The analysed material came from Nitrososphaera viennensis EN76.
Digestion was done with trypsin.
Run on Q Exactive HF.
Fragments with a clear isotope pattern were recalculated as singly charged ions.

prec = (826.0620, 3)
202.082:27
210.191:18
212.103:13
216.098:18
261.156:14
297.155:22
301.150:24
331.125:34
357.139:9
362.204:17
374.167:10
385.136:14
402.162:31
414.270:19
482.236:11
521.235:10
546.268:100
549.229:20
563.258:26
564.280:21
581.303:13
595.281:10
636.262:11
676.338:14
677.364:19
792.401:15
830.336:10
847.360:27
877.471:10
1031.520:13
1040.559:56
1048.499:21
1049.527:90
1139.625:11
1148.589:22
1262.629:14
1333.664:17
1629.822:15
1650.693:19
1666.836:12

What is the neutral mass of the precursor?
The expression (m/z − 1.00728) × 3 evaluates to 2475.164 Da.

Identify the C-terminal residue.
Lysine [K].

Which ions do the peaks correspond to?
| m/z | ion |
|---|---|
| 212.10 | PN internal |
| 216.10 | b(2) |
| 261.16 | y(2) |
| 297.16 | PAQ internal |
| 331.13 | b(3) |
| 362.20 | y(3) |
| 374.17 | a(4) |
| 385.14 | b(4)-NH3 |
| 402.16 | b(4) |
| 482.24 | PAQAN internal |
| 521.24 | a(5) |
| 546.27 | y(4)-H2O |
| 549.23 | b(5) |
| 564.28 | y(4) |
| 581.30 | PAQANV internal |
| 636.26 | b(6) |
| 677.36 | y(5) |
| 830.34 | b(8)-NH3 |
| 847.36 | b(8) |
| 877.47 | y(7) |
| 1031.52 | y(9)-H2O |
| 1049.53 | y(9) |
| 1148.59 | y(10) |
| 1262.63 | y(11) |
| 1333.66 | y(12) |
| 1629.82 | y(15) |

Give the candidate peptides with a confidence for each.
1. TNDAFSPNPAQANVGDTVIW(+15.99)TNK [90%]

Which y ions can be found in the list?
y2, y3, y4, y5, y7, y9, y10, y11, y12 and y15.

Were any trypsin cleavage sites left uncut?
No missed cleavages.

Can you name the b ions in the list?
b2, b3, b4, b5, b6 and b8.

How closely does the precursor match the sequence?
The computed m/z is 826.0628; the error is therefore -1.0 ppm.